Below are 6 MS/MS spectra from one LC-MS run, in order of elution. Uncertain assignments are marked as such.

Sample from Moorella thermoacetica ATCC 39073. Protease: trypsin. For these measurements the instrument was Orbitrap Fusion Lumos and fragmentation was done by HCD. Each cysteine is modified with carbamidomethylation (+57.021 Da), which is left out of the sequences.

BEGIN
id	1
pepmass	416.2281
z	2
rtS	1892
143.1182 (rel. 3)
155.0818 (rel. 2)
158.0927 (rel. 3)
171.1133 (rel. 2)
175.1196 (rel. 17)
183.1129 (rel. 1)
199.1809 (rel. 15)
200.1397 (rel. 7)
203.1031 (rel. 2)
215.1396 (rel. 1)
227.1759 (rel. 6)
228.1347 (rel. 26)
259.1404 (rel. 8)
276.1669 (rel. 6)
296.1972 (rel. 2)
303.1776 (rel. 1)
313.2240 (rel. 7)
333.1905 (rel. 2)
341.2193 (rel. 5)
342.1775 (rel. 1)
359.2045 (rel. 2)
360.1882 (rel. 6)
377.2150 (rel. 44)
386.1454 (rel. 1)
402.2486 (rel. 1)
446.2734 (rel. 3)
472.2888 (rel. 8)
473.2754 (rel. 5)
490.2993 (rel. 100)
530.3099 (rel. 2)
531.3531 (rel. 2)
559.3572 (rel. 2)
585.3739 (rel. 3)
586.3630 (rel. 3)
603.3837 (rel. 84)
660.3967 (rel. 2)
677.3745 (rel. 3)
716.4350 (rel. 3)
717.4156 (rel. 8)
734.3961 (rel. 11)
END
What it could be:
1. PGFQLNR - 80%
Labelled peaks: 155.0818 (b2), 158.0927 (y1-NH3), 175.1196 (y1), 402.2486 (y3), 530.3099 (y4), 677.3745 (y5), 734.3961 (y6)

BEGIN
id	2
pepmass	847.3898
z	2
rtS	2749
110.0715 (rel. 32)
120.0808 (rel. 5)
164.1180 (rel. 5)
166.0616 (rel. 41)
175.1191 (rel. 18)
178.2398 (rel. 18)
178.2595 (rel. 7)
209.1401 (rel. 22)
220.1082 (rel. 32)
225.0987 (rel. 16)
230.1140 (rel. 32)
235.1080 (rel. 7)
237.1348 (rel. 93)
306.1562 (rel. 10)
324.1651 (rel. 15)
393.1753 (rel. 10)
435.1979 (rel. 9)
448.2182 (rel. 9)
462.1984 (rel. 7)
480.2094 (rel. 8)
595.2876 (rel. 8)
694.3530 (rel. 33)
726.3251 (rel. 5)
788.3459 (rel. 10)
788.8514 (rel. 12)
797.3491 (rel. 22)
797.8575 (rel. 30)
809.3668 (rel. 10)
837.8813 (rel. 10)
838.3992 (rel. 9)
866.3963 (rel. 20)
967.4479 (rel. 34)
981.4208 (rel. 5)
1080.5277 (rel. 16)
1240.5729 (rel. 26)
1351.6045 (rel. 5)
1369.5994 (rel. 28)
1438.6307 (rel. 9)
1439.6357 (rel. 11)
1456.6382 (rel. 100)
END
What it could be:
1. VHSECLTGDVFGSER isolated at M+1 - 99%
Order not fixed by the main ion series: G12-E14
Labelled peaks: 110.0715 (immonium H), 120.0808 (immonium F), 175.1191 (y1), 209.1401 (a2), 225.0987 (internal HS), 237.1348 (b2), 306.1562 (b3-H2O), 324.1651 (b3), 435.1979 (b4-H2O), 448.2182 (y4), 595.2876 (y5), 694.3530 (y6), 726.3251 (b6), 788.3459 (y14-H2O++), 788.8514 (y14-NH3++), 797.3491 (y14++), 797.8575 (y14++ isotope), 809.3668 (y7), 837.8813 (parent-H2O++), 866.3963 (y8), 967.4479 (y9), 981.4208 (b9-H2O), 1080.5277 (y10), 1240.5729 (y11), 1351.6045 (y12-H2O), 1369.5994 (y12), 1438.6307 (y13-H2O), 1439.6357 (y13-NH3), 1456.6382 (y13)

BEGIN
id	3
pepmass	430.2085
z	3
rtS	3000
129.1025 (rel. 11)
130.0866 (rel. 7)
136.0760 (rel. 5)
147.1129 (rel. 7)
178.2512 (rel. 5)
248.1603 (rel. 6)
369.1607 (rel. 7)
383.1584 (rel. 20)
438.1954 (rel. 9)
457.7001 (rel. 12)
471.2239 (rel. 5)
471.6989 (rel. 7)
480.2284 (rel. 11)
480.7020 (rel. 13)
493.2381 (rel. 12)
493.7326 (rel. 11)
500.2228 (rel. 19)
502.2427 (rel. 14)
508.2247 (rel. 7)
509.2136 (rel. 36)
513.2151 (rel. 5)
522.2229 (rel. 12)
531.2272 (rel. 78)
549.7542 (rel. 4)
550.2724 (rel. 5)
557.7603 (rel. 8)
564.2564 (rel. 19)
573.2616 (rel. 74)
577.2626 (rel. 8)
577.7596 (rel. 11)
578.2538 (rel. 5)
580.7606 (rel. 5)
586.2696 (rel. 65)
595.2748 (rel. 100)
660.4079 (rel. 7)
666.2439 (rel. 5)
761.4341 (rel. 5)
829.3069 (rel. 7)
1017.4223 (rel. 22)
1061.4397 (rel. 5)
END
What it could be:
1. VGELQAEYLTK with a calcium ion in place of two protons (+37.947 Da) (unlocalised) - 25%
Labelled peaks: 129.1025 (a2), 130.0866 (y1-NH3), 136.0760 (immonium Y), 147.1129 (y1), 248.1603 (y2), 557.7603 (y9-H2O++), 586.2696 (y10-H2O++), 595.2748 (y10++)

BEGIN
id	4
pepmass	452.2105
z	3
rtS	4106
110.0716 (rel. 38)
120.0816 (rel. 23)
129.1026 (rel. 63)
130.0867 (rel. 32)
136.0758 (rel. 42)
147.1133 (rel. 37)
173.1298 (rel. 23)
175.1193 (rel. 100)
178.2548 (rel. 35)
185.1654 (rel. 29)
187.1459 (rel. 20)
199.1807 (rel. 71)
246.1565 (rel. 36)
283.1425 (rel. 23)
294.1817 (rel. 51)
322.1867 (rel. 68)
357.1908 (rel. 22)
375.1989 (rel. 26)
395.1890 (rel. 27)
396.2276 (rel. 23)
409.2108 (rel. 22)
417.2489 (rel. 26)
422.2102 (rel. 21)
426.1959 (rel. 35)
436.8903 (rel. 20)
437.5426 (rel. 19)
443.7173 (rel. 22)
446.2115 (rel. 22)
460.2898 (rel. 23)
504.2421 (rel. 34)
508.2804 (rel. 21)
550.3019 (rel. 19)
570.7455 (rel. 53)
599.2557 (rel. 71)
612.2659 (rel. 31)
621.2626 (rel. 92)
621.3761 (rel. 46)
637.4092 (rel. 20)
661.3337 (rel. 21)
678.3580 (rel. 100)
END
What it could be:
1. LTLEQVEEEAR with a calcium ion in place of two protons (+37.947 Da) (unlocalised) - 90%
Labelled peaks: 175.1193 (y1), 187.1459 (a2), 246.1565 (y2), 357.1908 (y3-H2O), 375.1989 (y3), 446.2115 (parent-H2O+++), 504.2421 (y4), 570.7455 (y9++), 612.2659 (y10-H2O++)

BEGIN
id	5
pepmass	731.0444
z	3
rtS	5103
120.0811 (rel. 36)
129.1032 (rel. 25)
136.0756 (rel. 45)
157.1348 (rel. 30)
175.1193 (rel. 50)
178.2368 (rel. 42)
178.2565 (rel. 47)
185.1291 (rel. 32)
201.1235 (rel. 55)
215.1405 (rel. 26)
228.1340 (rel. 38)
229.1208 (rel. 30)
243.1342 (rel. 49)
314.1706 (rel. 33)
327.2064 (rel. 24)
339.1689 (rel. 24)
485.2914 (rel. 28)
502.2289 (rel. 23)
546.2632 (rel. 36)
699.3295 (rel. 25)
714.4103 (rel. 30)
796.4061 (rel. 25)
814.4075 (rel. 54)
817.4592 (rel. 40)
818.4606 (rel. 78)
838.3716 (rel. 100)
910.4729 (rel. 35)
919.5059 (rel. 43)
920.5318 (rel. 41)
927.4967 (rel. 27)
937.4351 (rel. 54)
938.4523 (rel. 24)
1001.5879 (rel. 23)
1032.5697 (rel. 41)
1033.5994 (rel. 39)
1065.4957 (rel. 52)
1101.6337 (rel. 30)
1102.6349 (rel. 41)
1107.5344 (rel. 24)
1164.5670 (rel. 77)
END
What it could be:
1. QQVLSSGNLVVQVYEQENR isolated at M+1 - 90%
Order not fixed by the main ion series: Q1-N8, Y14-E15, Q16-N18
Labelled peaks: 136.0756 (immonium Y), 175.1193 (y1), 339.1689 (b3-NH3), 546.2632 (y4), 814.4075 (b8), 838.3716 (y6), 910.4729 (b9-NH3), 927.4967 (b9), 937.4351 (y7), 1065.4957 (y8), 1164.5670 (y9)

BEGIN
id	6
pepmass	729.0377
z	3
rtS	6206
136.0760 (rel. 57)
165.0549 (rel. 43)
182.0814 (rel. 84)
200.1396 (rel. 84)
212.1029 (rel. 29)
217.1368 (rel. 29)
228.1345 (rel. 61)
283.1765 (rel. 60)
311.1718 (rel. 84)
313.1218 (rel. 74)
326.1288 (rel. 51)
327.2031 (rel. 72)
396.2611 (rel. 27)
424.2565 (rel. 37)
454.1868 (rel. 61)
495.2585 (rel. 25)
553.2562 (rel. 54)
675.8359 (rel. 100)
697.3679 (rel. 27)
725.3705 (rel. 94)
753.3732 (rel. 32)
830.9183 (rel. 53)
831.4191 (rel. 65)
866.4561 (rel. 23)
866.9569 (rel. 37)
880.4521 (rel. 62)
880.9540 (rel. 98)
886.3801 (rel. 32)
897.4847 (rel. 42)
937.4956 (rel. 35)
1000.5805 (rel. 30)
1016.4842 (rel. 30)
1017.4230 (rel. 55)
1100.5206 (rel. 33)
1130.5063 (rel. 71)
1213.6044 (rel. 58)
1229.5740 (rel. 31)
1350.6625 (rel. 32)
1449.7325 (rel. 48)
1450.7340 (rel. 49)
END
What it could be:
1. MGHQVTVFEALHVPGGVLMY - 99%
Mass error: +2.4 ppm | Order not fixed by the main ion series: M1-H3, T6-V7, F8-A10, P14-G16
Labelled peaks: 136.0760 (immonium Y), 182.0814 (y1), 200.1396 (internal QV-CO), 212.1029 (internal PGG), 228.1345 (internal QV), 311.1718 (internal VPGG), 313.1218 (y2), 326.1288 (b3), 327.2031 (internal GGVL), 424.2565 (internal PGGVL), 454.1868 (b4), 553.2562 (b5), 675.8359 (b12++), 725.3705 (b13++), 753.3732 (b7), 830.9183 (b16++), 831.4191 (b16++ isotope), 866.4561 (y16++), 866.9569 (y16++ isotope), 880.4521 (b17++), 880.9540 (b17++ isotope), 1100.5206 (b10), 1213.6044 (b11), 1350.6625 (b12), 1449.7325 (b13), 1450.7340 (b13 isotope)